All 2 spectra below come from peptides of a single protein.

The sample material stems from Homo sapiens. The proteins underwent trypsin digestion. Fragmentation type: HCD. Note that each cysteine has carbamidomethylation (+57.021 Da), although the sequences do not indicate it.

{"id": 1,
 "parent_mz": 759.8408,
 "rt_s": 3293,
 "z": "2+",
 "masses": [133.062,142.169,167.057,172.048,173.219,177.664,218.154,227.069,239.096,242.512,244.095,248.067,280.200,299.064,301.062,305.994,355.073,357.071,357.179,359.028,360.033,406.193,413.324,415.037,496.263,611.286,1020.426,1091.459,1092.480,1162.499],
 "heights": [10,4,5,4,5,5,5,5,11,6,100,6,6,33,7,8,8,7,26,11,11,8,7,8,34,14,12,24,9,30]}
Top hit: DQLAADMYN[Deamidated]FMAK 99%
Matched peaks:
- 218.15: y2
- 227.07: b2-NH3
- 244.10: b2
- 357.18: b3
- 496.26: y4
- 611.29: y5
- 1020.43: y8
- 1091.46: y9
- 1162.50: y10

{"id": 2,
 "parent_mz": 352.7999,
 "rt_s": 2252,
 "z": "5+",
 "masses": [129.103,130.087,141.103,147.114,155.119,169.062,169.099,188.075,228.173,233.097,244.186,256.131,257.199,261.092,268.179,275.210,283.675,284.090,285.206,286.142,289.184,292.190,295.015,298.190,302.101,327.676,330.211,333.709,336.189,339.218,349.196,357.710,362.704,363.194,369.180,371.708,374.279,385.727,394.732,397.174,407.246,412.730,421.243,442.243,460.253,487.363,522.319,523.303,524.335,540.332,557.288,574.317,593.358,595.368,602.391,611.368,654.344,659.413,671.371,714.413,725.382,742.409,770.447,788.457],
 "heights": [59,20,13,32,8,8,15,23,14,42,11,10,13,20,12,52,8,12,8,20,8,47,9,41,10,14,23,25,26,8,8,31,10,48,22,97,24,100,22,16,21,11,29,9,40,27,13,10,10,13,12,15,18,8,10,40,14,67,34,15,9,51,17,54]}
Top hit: KRPASMAVMEGDLVKK 99%
Matched peaks:
- 129.10: y1-H2O
- 130.09: y1-NH3
- 141.10: int. PA-CO
- 147.11: y1
- 169.10: int. PA
- 228.17: int. VK
- 233.10: int. ME-CO
- 244.19: y4++
- 256.13: int. PAS
- 257.20: y2-H2O
- 261.09: int. ME
- 268.18: b2-NH3
- 275.21: y2
- 284.09: int. EGD-H2O
- 285.21: b2
- 286.14: int. GDL
- 302.10: int. EGD
- 327.68: b6-NH3++
- 330.21: y6++
- 336.19: b6++
- 349.20: p-H2O^5
- 362.70: b7-H2O++
- 363.19: b7-NH3++
- 371.71: b7++
- 374.28: y3
- 385.73: y7-H2O++
- 394.73: y7++
- 412.73: b8-NH3++
- 421.24: b8++
- 460.25: y8++
- 487.36: y4
- 522.32: b5-H2O
- 523.30: b5-NH3
- 540.33: b5
- 602.39: y5
- 654.34: y12++
- 659.41: y6
- 671.37: b6
- 714.41: a7
- 725.38: b7-NH3
- 742.41: b7
- 770.45: y7-H2O
- 788.46: y7

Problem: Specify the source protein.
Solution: Rho GTPase-activating protein 17 (ARHGAP17, Q68EM7).

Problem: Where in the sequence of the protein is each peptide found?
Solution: DQLAADMYNFMAK (192-204), KRPASMAVMEGDLVKK (480-495).

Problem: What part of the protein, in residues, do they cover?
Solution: 29 of 881 amino acid residues (3%).